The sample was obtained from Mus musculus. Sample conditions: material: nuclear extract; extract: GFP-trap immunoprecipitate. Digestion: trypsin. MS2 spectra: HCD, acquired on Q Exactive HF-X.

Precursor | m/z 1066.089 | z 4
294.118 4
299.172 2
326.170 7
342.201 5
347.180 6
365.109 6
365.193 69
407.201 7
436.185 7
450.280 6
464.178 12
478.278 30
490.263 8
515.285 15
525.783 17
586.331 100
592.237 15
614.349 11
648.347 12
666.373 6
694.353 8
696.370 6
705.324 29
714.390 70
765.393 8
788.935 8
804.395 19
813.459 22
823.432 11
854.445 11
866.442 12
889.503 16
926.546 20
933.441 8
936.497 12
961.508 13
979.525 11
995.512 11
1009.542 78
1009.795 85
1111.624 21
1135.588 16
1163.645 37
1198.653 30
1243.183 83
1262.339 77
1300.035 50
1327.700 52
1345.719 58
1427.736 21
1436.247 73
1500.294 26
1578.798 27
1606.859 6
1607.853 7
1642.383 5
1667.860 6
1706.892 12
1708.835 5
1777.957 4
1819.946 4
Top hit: VQHITDATLAIVKGETVPLDVLQIKGEKEQPVYAMTGLR (very likely)
Chemical formula: C190H318N50O58S | Explained intensity: 36% | Cleavages seen: 17 of 38 | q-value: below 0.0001 | Protein match: Acylglycerol kinase, mitochondrial (Agk, Q9ESW4) | Protein's organism: Mus musculus
Labelled peaks:
m/z 326.17: PLD internal
m/z 347.18: b3-H2O+
m/z 365.19: b3+
m/z 450.28: a4+
m/z 478.28: b4+
m/z 490.26: b9++
m/z 525.78: b10++
m/z 648.35: y6+
m/z 694.35: b6+
m/z 765.39: b7+
m/z 788.94: b15++
m/z 866.44: b8+
m/z 961.51: b9-H2O+
m/z 979.53: b9+
m/z 1135.59: y10+
m/z 1163.65: b11+
m/z 1243.18: y22++
m/z 1427.74: y26-NH3++
m/z 1436.25: y26++
m/z 1500.29: y27++
m/z 1578.80: y14+
m/z 1706.89: y15+
m/z 1819.95: y16+